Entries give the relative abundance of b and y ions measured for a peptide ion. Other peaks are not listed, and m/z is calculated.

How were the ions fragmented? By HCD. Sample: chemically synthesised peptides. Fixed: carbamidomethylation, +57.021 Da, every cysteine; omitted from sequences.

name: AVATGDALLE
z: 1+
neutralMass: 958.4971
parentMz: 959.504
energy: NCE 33
mz: [171.113, 242.150, 261.145, 343.198, 400.219, 515.246, 586.283, 699.367, 718.362]
i: [46, 48, 31, 27, 16, 70, 100, 50, 8]
label: ["b2", "b3", "y2", "b4", "b5", "b6", "b7", "b8", "y7"]

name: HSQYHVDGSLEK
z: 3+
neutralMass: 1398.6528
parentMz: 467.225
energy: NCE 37
mz: [147.113, 225.098, 276.155, 327.143, 353.157, 376.677, 389.239, 434.191, 442.727, 462.702, 476.271, 506.218, 516.220, 524.259, 533.293, 631.804, 648.320, 653.279, 747.388, 752.347, 867.374, 884.447, 1011.428, 1047.510]
i: [71, 44, 30, 93, 34, 18, 15, 50, 7, 46, 7, 32, 100, 3, 33, 3, 43, 51, 26, 12, 5, 7, 6, 3]
label: ["y1", "b2", "y2", "b5^2", "b3", "b6^2", "y3", "b7^2", "y8^2", "b8^2", "y4", "b9^2", "b4", "y9^2", "y5", "y11^2", "y6", "b5", "y7", "b6", "b7", "y8", "b9", "y9"]

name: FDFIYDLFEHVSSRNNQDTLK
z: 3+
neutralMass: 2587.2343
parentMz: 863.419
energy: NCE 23
mz: [263.103, 410.171, 523.255, 837.913, 894.455, 951.969, 1033.500, 1090.043, 1163.577]
i: [20, 40, 10, 20, 20, 30, 100, 30, 20]
label: ["b2", "b3", "b4", "y14^2", "y15^2", "y16^2", "y17^2", "y18^2", "y19^2"]

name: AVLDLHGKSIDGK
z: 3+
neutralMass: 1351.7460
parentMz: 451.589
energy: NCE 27
mz: [147.113, 171.113, 204.134, 319.161, 421.230, 477.772, 519.277, 535.285, 591.828, 641.362, 647.372, 704.394, 841.453]
i: [2, 14, 14, 2, 11, 17, 3, 18, 100, 7, 1, 10, 4]
label: ["y1", "b2", "y2", "y3", "y8^2", "y9^2", "y5", "y10^2", "y11^2", "y12^2", "y6", "y7", "y8"]

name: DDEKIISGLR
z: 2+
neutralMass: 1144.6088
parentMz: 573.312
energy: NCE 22
mz: [175.119, 231.061, 288.203, 345.224, 360.104, 393.763, 432.257, 458.285, 488.199, 515.798, 545.341, 601.283, 658.425, 714.367, 786.520, 971.504]
i: [8, 5, 2, 7, 8, 18, 22, 100, 11, 29, 49, 25, 48, 9, 9, 4]
label: ["y1", "b2", "y2", "y3", "b3", "y7^2", "y4", "y8^2", "b4", "y9^2", "y5", "b5", "y6", "b6", "y7", "b9"]

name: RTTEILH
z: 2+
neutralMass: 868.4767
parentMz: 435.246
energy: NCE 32
mz: [156.077, 269.161, 359.204, 488.246, 601.330, 714.414]
i: [100, 10, 2, 45, 38, 37]
label: ["y1", "y2", "b3", "b4", "b5", "b6"]

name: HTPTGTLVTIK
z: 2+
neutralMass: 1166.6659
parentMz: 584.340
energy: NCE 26
mz: [147.113, 239.114, 260.197, 361.245, 465.287, 515.811, 929.567, 1030.614]
i: [4, 100, 2, 4, 2, 9, 89, 7]
label: ["y1", "b2", "y2", "y3", "y9^2", "y10^2", "y9", "y10"]

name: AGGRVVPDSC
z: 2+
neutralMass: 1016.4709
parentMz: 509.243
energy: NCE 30
mz: [179.048, 266.081, 319.193, 342.188, 381.107, 420.222, 441.257, 478.160, 540.325, 752.405, 839.437, 889.420]
i: [51, 35, 2, 2, 2, 3, 6, 50, 100, 39, 26, 3]
label: ["y1", "y2", "b7^2", "b4", "y3", "b9^2", "b5", "y4", "b6", "b8", "b9", "y8"]

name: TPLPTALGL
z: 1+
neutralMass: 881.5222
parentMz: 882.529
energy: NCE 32
mz: [189.123, 199.108, 302.207, 312.192, 373.245, 409.245, 474.292, 510.292, 571.345, 581.329, 684.429, 694.413, 751.435, 781.482]
i: [6, 21, 4, 30, 5, 9, 4, 7, 100, 28, 11, 22, 5, 6]
label: ["y2", "b2", "y3", "b3", "y4", "b4", "y5", "b5", "y6", "b6", "y7", "b7", "b8", "y8"]

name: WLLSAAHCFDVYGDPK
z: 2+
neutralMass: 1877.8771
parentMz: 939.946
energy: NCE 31
mz: [147.113, 244.166, 300.171, 359.193, 413.255, 416.214, 571.324, 579.277, 619.269, 678.346, 733.822, 779.420, 790.364, 793.373, 846.906, 939.451, 940.441, 1100.472, 1201.546, 1237.531, 1300.614, 1308.568, 1379.605, 1463.678, 1466.637, 1579.721, 1635.726]
i: [9, 100, 20, 1, 1, 5, 2, 5, 3, 5, 3, 5, 7, 2, 1, 4, 49, 6, 7, 7, 4, 3, 3, 3, 3, 1, 15]
label: ["y1", "y2", "b2", "y3", "b3", "y4", "b5", "y5", "y10^2", "y6", "y13^2", "b7", "y14^2", "y7", "y15^2", "b8", "y8", "y9", "b10", "y10", "b11", "y11", "y12", "b12", "y13", "y14", "b14"]